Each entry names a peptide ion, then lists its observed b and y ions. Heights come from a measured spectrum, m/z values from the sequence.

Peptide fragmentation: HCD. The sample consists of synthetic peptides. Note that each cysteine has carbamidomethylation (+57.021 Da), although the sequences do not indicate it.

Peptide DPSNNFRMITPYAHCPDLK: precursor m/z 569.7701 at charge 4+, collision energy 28
147.113	20	y1
213.087	22	b2
260.197	100	y2
300.119	5	b3
385.187	12	y6^2
416.191	2	b7^2
420.705	2	y7^2
472.277	12	y4
481.711	7	b8^2
502.237	1	y8^2
534.602	7	y13^3
538.253	5	b9^2
550.763	42	y9^2
583.625	7	y14^3
588.777	10	b10^2
601.287	20	y10^2
621.640	14	y15^3
632.307	16	y5
634.619	21	b16^3
637.303	2	b11^2
657.829	2	y11^2
659.654	20	y16^3
672.961	6	b17^3
688.664	73	y17^3
721.015	8	y18^3
723.349	2	y12^2
754.354	2	b13^2
769.366	15	y6
840.403	9	y7
902.898	29	b15^2
1100.519	9	y9

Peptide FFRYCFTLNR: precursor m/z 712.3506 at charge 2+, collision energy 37
175.119	100	y1
289.162	18	y2
295.144	26	b2
387.673	5	b5^2
402.246	12	y3
451.245	31	b3
461.207	4	b6^2
503.294	20	y4
511.731	7	b7^2
565.282	13	y8^2
614.309	7	b4
638.816	10	y9^2
650.362	36	y5
774.339	20	b5
810.393	60	y6
921.408	16	b6
973.456	100	y7
1022.455	31	b7
1135.539	14	b8
1249.582	21	b9

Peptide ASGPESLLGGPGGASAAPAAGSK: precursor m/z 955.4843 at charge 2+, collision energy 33
147.113	8	y1
234.145	3	y2
291.166	14	y3
362.203	12	y4
433.241	5	y5
442.193	7	b5
529.225	5	b6
530.293	100	y6
601.330	23	y7
642.309	6	b7
672.367	9	y8
755.393	4	b8
759.400	12	y9
830.437	6	y10
887.458	5	y11
944.480	5	y12
1023.511	4	b12
1041.532	29	y13
1098.554	22	y14
1155.575	59	y15
1268.659	25	y16
1381.743	7	y17
1468.775	4	y18